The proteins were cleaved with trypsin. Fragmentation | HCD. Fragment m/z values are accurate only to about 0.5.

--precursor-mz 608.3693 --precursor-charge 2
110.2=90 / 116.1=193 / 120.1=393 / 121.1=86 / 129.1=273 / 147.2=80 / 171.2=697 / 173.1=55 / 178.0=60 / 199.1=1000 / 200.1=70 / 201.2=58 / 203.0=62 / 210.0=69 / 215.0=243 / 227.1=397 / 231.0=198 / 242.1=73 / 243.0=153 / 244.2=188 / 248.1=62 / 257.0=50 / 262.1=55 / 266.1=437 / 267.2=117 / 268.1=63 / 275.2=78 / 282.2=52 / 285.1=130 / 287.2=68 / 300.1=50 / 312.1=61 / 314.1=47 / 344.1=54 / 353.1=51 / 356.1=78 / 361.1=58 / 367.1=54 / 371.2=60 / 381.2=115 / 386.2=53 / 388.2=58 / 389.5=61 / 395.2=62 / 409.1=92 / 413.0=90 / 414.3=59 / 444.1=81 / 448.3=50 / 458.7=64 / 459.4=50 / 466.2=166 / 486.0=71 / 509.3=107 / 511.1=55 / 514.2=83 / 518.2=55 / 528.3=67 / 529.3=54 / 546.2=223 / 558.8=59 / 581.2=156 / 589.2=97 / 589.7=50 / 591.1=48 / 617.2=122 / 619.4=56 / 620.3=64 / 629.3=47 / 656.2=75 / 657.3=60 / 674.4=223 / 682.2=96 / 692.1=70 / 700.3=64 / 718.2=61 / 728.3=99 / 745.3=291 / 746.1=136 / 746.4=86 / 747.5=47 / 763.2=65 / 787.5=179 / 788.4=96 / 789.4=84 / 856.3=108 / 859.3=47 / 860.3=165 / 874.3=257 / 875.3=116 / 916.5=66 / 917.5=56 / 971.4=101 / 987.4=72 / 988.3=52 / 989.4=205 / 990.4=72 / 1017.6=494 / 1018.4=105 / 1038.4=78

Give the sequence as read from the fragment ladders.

A precursor at m/z 608.3693 with charge 2+ means a neutral mass of 1214.724 Da.

y ions, from the C-terminus, starting at water plus a proton (19.018):
y1 147.2: +128.2 = K/Q
y2 275.2: +128.0 = K/Q
y3 388.2: +113.0 = L/I
y4 459.4: +71.2 = A
y5 546.2: +86.8 = S
y6 674.4: +128.2 = K/Q
y7 787.5: +113.1 = L/I
y8 916.5: +129.0 = E
y9 1017.6: +101.1 = T
Subtract the last y ion from the whole peptide (MH+): 198.1 = a mass that would fit P + T, or V + V

Here is the b series, read from the N-terminus and starting from a proton (1.007):
b2 199.1: +198.1 = a mass that would fit P + T, or V + V
b3 300.1: +101.0 = T

Together the steps give {198.1}TEL(K/Q)SAL(K/Q)(K/Q), with each open stretch written as its mass. L is written for L/I.

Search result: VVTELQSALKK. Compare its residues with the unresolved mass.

- VV: calculated 198.137, observed 198.1
The whole peptide comes to 1214.723 Da, against 1214.724 measured.

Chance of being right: 0.99
Peak identities:
y1-H2O: 129.1
y1: 147.2
a2: 171.2
b2: 199.1
y2: 275.2
b3-H2O: 282.2
b3: 300.1
y3: 388.2
y4: 459.4
y9^2: 509.3
y5-H2O: 528.3
y5: 546.2
y10^2: 558.8
y6: 674.4
y7: 787.5
y7 M+1: 788.4
y8: 916.5
y9: 1017.6
y9 M+1: 1018.4